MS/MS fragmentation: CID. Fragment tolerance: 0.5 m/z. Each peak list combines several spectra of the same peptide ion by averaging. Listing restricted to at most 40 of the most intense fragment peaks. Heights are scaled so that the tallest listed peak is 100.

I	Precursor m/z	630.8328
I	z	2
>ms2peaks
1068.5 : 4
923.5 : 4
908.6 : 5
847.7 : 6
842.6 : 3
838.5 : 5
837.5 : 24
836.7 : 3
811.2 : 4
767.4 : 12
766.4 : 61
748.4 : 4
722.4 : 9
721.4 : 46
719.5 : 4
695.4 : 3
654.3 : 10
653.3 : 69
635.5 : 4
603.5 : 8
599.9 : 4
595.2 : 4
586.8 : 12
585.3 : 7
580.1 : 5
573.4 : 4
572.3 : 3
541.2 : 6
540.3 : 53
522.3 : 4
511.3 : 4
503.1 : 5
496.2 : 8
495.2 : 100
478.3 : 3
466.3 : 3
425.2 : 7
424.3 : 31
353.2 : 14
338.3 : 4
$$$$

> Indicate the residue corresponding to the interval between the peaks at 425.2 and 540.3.
The separation is 115.1, consistent with aspartate (D) at residue mass 115.0.

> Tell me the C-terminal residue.
Arginine (R)

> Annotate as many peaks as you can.
y2+ 338.3
b3+ 353.2
b4+ 424.3
y3+ 425.2
b5-NH3+ 478.3
b5+ 495.2
b5+ isotope 496.2
y9++ 511.3
y4-H2O+ 522.3
y4+ 540.3
y4+ isotope 541.2
y5+ 653.3
y5+ isotope 654.3
b7+ 721.4
b7+ isotope 722.4
y6-H2O+ 748.4
y6+ 766.4
y6+ isotope 767.4
y7+ 837.5
y7+ isotope 838.5
y8+ 908.6
b9+ 923.5
b10-H2O+ 1068.5

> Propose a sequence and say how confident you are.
{"Q(-17.03)QLAALIDSYR": "99%"}

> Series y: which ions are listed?
y2, y3, y4, y5, y6, y7, y8 and y9.

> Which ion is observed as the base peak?
m/z 495.2 represents b5+, namely the first 5 residues (QQLAA), charge 1+.

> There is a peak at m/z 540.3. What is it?
m/z 540.3 is due to y4+, that is, the last 4 residues (DSYR), charge 1+.

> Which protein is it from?
Uncharacterized protein YbgA (ybgA, P24252), residues 113 to 123.